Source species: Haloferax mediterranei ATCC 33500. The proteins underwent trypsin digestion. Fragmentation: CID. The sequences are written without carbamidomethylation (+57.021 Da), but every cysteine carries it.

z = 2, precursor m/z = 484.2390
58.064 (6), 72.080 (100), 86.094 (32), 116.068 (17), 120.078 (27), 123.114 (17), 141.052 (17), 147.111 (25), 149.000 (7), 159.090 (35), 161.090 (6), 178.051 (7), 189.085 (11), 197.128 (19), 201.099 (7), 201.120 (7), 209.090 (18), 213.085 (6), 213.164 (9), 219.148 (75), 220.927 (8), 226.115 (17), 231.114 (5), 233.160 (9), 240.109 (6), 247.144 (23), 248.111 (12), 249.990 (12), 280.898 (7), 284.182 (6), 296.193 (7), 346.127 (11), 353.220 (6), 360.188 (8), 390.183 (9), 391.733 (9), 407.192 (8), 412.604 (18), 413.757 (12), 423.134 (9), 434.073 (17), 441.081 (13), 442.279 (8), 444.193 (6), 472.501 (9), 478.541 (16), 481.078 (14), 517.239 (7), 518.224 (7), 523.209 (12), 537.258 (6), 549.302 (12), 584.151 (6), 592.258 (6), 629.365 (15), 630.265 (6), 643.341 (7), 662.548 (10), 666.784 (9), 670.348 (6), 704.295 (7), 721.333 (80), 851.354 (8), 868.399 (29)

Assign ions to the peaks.
147.111 (y1) | 407.192 (y3) | 721.333 (y5) | 868.399 (y6) | 247.144 (b2) | 517.239 (y4-18) | 518.224 (y4-17) | 704.295 (y5-17) | 219.148 (a2) | 72.080 (Imm-V) | 120.078 (Imm-F) | 159.090 (Imm-W)

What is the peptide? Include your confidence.
VFWQEMK
Probability correct: 90%

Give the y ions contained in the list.
y1, y3, y5 and y6.

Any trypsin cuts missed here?
None were missed.